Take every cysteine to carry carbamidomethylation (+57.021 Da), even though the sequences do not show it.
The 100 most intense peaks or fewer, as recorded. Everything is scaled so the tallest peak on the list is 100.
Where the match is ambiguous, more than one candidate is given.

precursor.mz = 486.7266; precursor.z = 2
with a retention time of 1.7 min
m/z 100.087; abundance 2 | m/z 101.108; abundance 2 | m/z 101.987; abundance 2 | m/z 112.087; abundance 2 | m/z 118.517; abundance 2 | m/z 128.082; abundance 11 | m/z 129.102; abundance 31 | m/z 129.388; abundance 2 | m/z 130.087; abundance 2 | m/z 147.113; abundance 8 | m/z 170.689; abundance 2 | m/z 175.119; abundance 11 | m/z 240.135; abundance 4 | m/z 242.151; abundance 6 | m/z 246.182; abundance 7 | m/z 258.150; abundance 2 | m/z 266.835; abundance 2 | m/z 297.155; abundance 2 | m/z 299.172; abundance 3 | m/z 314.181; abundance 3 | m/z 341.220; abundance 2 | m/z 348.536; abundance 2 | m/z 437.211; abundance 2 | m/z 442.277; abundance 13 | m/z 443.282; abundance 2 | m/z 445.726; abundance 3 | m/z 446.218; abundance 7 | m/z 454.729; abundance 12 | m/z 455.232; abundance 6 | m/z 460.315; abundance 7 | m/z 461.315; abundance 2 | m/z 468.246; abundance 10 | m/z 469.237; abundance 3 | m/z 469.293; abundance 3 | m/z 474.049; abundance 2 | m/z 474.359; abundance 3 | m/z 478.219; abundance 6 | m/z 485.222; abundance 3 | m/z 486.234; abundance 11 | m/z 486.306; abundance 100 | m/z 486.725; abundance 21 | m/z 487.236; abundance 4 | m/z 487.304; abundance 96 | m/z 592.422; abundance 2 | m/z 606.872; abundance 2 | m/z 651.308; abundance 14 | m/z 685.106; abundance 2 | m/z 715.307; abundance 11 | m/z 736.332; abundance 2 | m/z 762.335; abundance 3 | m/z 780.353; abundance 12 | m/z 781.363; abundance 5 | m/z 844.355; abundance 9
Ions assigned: 175.119 = y1 +R; 715.307 = y5; 844.355 = y6 +E; 258.150 = b2 +KE; 651.308 = b5 +TEY; 780.353 = y6-CH4SO; 240.135 = b2-H2O; 101.108 = a1; 454.729 = prec-CH4SO(2+); 478.219 = prec-NH3(2+); 486.725 = prec(2+); 112.087 = imm. R-NH3; 455.232 = prec-CH4SO(2+)+i; 781.363 = y6-CH4SO+i
Candidate: KETEYM(+15.99)R
Conf.: 0.98
Chemical formula: C40H65N11O15S; Calculated monoisotopic mass: 971.4382 Da; Mass error: +0.4 ppm; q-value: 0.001; Neutral mass: 971.439 Da

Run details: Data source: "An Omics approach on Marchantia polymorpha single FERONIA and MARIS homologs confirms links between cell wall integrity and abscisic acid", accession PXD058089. Taxon: Marchantia polymorpha. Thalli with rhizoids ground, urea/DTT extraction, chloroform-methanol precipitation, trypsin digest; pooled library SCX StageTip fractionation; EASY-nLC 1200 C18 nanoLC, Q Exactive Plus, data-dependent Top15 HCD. Experimental condition: run type: fraction series; material: thallus with rhizoids; pooled conditions: Tak-1, Tak-2, Mpfer-1, Mpmri-1; extract: strong cation exchange fractionation; fraction: SCX fraction 7. Protein digestion was performed with trypsin. Acquisition details: instrument Q Exactive Plus, fragmentation HCD.